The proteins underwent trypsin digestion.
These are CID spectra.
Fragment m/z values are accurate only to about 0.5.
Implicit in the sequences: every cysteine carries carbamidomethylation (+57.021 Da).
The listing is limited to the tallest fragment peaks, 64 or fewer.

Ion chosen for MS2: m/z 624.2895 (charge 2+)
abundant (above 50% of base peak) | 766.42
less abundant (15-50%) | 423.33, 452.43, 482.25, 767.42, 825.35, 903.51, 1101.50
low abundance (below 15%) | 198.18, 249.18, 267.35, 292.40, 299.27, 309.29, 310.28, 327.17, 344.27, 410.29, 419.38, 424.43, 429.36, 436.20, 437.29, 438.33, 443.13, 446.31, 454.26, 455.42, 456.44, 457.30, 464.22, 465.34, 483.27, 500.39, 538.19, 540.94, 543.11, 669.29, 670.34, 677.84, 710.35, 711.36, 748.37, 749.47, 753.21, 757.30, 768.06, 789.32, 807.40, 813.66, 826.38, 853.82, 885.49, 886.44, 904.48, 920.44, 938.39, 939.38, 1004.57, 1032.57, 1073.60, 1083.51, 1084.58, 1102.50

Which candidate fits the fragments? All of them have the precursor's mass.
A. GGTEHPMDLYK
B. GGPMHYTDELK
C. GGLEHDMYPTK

Best fit: A

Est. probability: 0.99
Matched peaks:
| m/z | ion |
|---|---|
| 310.28 | y2 |
| 327.17 | b4-18 |
| 423.33 | y3 |
| 424.43 | y3 isotope |
| 452.43 | y7^2 |
| 454.26 | a5 |
| 464.22 | b5-18 |
| 465.34 | b5-18 isotope |
| 482.25 | b5 |
| 483.27 | b5 isotope |
| 538.19 | y4 |
| 669.29 | y5 |
| 670.34 | y5 isotope |
| 710.35 | b7 |
| 748.37 | y6-18 |
| 766.42 | y6 |
| 767.42 | y6 isotope |
| 807.40 | b8-18 |
| 825.35 | b8 |
| 826.38 | b8 isotope |
| 885.49 | y7-18 |
| 903.51 | y7 |
| 904.48 | y7 isotope |
| 920.44 | b9-18 |
| 938.39 | b9 |
| 939.38 | b9 isotope |
| 1032.57 | y8 |
| 1073.60 | a10 |
| 1083.51 | b10-18 |
| 1084.58 | b10-18 isotope |
| 1101.50 | b10 |
| 1102.50 | b10 isotope |